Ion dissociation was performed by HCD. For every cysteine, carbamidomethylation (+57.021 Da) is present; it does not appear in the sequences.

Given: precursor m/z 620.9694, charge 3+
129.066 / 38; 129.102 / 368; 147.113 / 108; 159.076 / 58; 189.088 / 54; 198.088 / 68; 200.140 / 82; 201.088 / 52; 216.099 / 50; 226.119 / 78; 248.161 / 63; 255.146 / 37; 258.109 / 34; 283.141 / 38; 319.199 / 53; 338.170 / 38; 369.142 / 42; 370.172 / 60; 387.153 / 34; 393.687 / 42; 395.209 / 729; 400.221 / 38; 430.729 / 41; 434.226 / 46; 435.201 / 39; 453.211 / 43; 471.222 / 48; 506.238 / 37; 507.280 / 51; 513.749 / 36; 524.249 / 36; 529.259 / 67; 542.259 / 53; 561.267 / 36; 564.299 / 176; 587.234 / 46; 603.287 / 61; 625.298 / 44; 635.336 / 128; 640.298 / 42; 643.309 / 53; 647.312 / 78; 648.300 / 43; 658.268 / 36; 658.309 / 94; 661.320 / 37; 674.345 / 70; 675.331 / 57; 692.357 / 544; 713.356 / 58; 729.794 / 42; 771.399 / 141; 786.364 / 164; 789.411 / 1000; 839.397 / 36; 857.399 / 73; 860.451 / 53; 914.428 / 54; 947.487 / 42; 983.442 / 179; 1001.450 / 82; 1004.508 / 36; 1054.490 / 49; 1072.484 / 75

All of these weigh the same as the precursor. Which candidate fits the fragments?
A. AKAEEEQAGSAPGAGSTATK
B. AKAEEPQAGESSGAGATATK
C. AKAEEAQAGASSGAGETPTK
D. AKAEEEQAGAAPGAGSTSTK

Select A (AKAEEEQAGSAPGAGSTATK).

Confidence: secure
Interpreted peaks:
ion	m/z
y9	789.411
y9^2	395.209
y8	692.357
y1-H2O	129.102
b10-H2O	983.442
y6	564.299
b7	786.364
y9-H2O	771.399
y7	635.336
y1	147.113
b6	658.309
b2	200.140
b10	1001.450
internal-APG	226.119
b11	1072.484
b8	857.399
y8-H2O	674.345
internal-AGS-H2O	198.088
b5	529.259
y2	248.161
internal-PGAGS	370.172
internal-SA	159.076
y8-NH3	675.331
internal-ST	189.088
b9	914.428
y10	860.451
y3	319.199
internal-AE	201.088
y5	507.280
internal-AGS	216.099
b11-H2O	1054.490
internal-PGAGST	471.222
y11	947.487
internal-EEQ-H2O	369.142
b6-H2O	640.298
b7^2	393.687
y10^2	430.729
y8-NH3^2	338.170
b4	400.221
internal-PGAG	283.141
internal-AG	129.066
y12	1004.508
b8-H2O	839.397
internal-EEQ	387.153
internal-EQ	258.109